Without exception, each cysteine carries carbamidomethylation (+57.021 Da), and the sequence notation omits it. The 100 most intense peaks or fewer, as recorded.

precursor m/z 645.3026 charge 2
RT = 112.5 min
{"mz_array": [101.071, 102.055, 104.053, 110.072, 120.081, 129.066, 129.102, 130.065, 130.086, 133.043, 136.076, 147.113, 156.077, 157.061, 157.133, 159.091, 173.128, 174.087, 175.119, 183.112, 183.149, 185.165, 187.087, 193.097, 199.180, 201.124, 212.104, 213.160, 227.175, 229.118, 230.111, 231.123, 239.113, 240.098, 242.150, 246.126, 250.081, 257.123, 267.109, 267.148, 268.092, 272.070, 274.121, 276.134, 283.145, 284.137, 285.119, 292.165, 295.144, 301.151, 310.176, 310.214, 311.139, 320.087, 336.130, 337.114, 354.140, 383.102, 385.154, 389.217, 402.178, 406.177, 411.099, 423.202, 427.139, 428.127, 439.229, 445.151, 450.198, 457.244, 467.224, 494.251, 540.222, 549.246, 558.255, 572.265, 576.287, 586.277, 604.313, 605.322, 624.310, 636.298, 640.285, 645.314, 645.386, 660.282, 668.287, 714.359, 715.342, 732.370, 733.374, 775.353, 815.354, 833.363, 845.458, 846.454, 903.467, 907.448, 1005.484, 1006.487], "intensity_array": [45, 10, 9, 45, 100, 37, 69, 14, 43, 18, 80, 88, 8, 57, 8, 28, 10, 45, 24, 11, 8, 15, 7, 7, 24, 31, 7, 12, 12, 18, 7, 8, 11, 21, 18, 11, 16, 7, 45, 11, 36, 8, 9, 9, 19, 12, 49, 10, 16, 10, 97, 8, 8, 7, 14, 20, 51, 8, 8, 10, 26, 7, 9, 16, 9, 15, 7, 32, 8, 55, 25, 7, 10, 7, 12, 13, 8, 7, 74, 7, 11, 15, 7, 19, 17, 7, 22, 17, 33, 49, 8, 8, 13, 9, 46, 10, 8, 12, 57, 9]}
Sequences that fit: {"(+27.99)-QQCLQFFYK": "very likely, 85%"}
Mods: formylation on the N-terminus
Formula: C60H84N14O16S
Precursor mass error: -0.3 ppm
Matched intensity: 64%
From protein: Meprin A subunit alpha (Mep1a, P28825)
Residues: 340-348
Taxon: Mus musculus
Neutral mass: 1288.591 Da
Order not fixed by the main ion series: none
Interpreted peaks:
- Imm-Q, 101.071
- Imm-F, 120.081
- a1, 129.066
- y1-H2O, 129.102
- y1-NH3, 130.086
- Imm-C(cam), 133.043
- Imm-Y, 136.076
- y1, 147.113
- b1, 157.061
- internal-LQ, 242.150
- internal-CL-CO, 246.126
- a2, 257.123
- b2-H2O, 267.109
- internal-FF-CO, 267.148
- b2-NH3, 268.092
- internal-CL, 274.121
- internal-QF, 276.134
- internal-FY-CO, 283.145
- b2, 285.119
- y2-H2O, 292.165
- internal-FF, 295.144
- y2, 310.176
- internal-FY, 311.139
- internal-LQF, 389.217
- internal-QCL, 402.178
- internal-QFF, 423.202
- b3-H2O, 427.139
- b3-NH3, 428.127
- b3, 445.151
- y3, 457.244
- b4-H2O, 540.222
- internal-CLQF, 549.246
- y4, 604.313
- p-H2O²⁺, 636.298
- b5-H2O, 668.287
- y5-NH3, 715.342
- y5, 732.370
- y5 M+1, 733.374
- b6-H2O, 815.354
- b6, 833.363
- y6, 845.458
- y6 M+1, 846.454
- y7, 1005.484
- y7 M+1, 1006.487

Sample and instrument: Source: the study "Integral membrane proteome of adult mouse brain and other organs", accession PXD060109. The sample material stems from Mus musculus. The sample: genotype: wild type; material: kidney; extract: integral membrane fraction (carbonate-extracted); time: adult. The digestion used trypsin.